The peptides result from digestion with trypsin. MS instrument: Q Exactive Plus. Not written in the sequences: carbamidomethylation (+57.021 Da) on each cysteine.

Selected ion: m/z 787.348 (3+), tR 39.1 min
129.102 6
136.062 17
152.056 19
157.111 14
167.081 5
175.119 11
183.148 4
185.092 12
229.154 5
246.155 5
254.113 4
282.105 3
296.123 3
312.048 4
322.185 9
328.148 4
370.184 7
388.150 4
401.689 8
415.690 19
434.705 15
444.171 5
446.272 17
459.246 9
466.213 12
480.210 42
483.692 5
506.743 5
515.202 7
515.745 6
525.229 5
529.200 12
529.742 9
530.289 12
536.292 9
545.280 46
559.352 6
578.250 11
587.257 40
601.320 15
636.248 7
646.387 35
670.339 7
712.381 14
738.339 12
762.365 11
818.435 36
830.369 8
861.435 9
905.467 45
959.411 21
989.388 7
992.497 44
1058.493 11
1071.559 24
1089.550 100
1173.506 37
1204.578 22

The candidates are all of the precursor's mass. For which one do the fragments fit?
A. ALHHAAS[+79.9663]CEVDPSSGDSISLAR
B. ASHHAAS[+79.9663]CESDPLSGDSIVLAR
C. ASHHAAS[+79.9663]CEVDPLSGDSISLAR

A fits best. The matched b and y ions number 16 for A, 2 for B and 7 for C.

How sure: firm
Peak annotations:
mz,ion
1089.550,y11
545.280,y11++
905.467,y9
992.497,y10
480.210,b9-H3PO4++
587.257,b11-H3PO4++
1173.506,b11-H3PO4
818.435,y8
646.387,y6
1204.578,y12
959.411,b9-H3PO4
415.690,b8-H3PO4++
446.272,y4
601.320,b6
185.092,PS internal
529.200,b9++
175.119,y1
529.742,b10-H3PO4++
322.185,b3
459.246,b4
830.369,b8-H3PO4
636.248,b11++
670.339,b7-H3PO4
559.352,y5
167.081,PS-H2O internal
444.171,PSSGD internal
246.155,y2